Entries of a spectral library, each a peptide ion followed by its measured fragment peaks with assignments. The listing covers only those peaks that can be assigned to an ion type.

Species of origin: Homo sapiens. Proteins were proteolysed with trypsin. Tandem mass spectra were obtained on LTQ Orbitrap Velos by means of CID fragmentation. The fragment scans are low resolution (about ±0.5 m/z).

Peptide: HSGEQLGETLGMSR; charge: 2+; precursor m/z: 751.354
225.1,"4.5" (b2)
411.2,"3.9" (b4)
450.2,"8.4" (y4)
521.2,"2.6" (b5-H2O)
539.3,"5.4" (b5)
563.3,"5.0" (y5)
624.4,"2.9" (a6)
634.3,"6.6" (b6-H2O)
652.4,"9.8" (b6)
664.3,"16.3" (y6)
665.5,"5.4" (y6+i)
709.4,"3.3" (b7)
742.5,"100.0" (precursor-H2O²⁺)
793.4,"4.1" (y7)
820.3,"4.7" (b8-H2O)
838.5,"7.9" (b8)
850.4,"36.7" (y8)
922.5,"24.5" (b9-NH3)
923.5,"10.7" (b9-NH3+i)
963.5,"15.8" (y9)
964.5,"6.8" (y9+i)
1034.5,"3.9" (b10-H2O)
1035.5,"16.0" (b10-NH3)
1036.6,"7.8" (b10-NH3+i)
1052.5,"6.0" (b10)
1053.5,"2.9" (b10+i)
1091.5,"12.4" (y10)
1220.6,"4.6" (y11)
1221.6,"3.9" (y11+i)
1277.7,"30.0" (y12)
1278.7,"16.0" (y12+i)
1364.7,"13.4" (y13)
1365.7,"9.9" (y13+i)
Est. probability: 99%

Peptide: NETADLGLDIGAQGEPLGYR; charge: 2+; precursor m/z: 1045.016
395.3,"9.8" (y3)
513.3,"3.6" (b5-H2O)
531.3,"6.0" (b5)
587.4,"4.0" (y5-H2O)
588.4,"5.8" (y5-NH3)
605.4,"100.0" (y5)
606.4,"22.8" (y5+i)
626.4,"7.7" (b6-H2O)
627.4,"10.1" (b6-NH3)
644.3,"15.4" (b6)
684.4,"4.8" (b7-NH3)
701.5,"6.2" (b7)
734.5,"12.3" (y6)
735.5,"4.7" (y6+i)
791.5,"61.7" (y7)
792.5,"19.6" (y7+i)
796.5,"10.3" (b8-H2O)
797.5,"13.5" (b8-NH3)
814.5,"15.1" (b8)
815.4,"5.1" (b8+i)
902.6,"5.4" (y8-NH3)
911.5,"8.6" (b9-H2O)
919.5,"37.0" (y8)
920.5,"14.3" (y8+i)
923.7,"5.8" (y18²⁺)
929.5,"23.5" (b9)
930.5,"5.8" (b9+i)
990.6,"30.2" (y9)
991.5,"12.1" (y9+i)
1014.7,"4.2" (a10)
1024.5,"21.0" (b10-H2O)
1029.6,"6.4" (y10-H2O)
1030.5,"9.3" (y10-NH3)
1031.7,"3.8" (y10-NH3+i)
1081.6,"4.9" (b11-H2O)
1099.6,"7.7" (b11)
1100.7,"3.4" (b11+i)
1152.7,"6.5" (b12-H2O)
1160.7,"45.1" (y11)
1161.7,"21.0" (y11+i)
1170.7,"12.4" (b12)
1275.7,"59.9" (y12)
1276.7,"36.0" (y12+i)
1280.7,"6.9" (b13-H2O)
1298.7,"21.1" (b13)
1388.7,"13.1" (y13)
1389.8,"8.6" (y13+i)
1428.8,"3.4" (y14-NH3)
1445.8,"56.6" (y14)
1446.8,"35.0" (y14+i)
1466.8,"8.4" (b15-H2O)
1484.7,"40.4" (b15)
1485.8,"21.9" (b15+i)
1558.9,"15.2" (y15)
1559.9,"11.0" (y15+i)
1673.9,"11.4" (y16)
1674.9,"7.7" (y16+i)
1694.8,"11.0" (b17)
1695.9,"6.6" (b17+i)
1745.0,"3.5" (y17)
Est. probability: 99%

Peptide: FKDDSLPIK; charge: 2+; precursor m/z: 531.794
276.1,"18.6" (b2)
339.2,"3.2" (y3-H2O)
357.2,"31.0" (y3)
358.2,"6.4" (y3+i)
391.2,"10.8" (b3)
392.2,"2.3" (b3+i)
458.4,"21.0" (y8²⁺)
506.2,"32.5" (b4)
507.2,"4.5" (b4+i)
522.9,"20.1" (precursor-H2O²⁺)
557.3,"30.6" (y5)
558.3,"9.5" (y5+i)
672.4,"30.2" (y6)
673.4,"8.7" (y6+i)
688.3,"4.7" (b6-H2O)
706.3,"15.9" (b6)
707.3,"5.1" (b6+i)
769.4,"4.5" (y7-H2O)
787.3,"100.0" (y7)
788.4,"32.2" (y7+i)
915.5,"2.4" (y8)
916.5,"10.3" (b8)
917.5,"3.8" (b8+i)
Est. probability: 99%